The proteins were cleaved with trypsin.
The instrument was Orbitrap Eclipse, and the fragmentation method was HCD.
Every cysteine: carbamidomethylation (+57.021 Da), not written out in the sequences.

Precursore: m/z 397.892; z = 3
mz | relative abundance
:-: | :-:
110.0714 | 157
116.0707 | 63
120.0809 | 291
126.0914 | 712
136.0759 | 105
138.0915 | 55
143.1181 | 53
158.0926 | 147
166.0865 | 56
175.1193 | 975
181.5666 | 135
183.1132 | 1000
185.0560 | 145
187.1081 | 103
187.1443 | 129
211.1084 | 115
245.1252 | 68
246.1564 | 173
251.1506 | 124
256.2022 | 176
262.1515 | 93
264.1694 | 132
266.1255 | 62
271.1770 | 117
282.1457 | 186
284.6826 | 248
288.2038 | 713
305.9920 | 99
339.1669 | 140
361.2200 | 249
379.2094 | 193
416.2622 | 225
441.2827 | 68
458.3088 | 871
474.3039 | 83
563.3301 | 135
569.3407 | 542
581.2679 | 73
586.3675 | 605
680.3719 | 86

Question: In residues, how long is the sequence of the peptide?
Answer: 10 residues in total.

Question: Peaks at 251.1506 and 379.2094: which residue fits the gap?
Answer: The spacing comes out at 128.0588. That corresponds to glutamine (Q), residue mass 128.0586.

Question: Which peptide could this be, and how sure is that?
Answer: IHQPNQIVSR
Match confidence: near certain

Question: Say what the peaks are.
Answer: 175.1193: y1; 361.2200: y3; 379.2094: b3; 110.0714: H immonium; 158.0926: y1-17; 251.1506: b2; 262.1515: y2; 474.3039: y4; 245.1252: y2-17

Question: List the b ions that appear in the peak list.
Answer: b2 and b3.

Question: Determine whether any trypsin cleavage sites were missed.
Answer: No, none.

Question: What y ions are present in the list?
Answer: y1, y2, y3 and y4.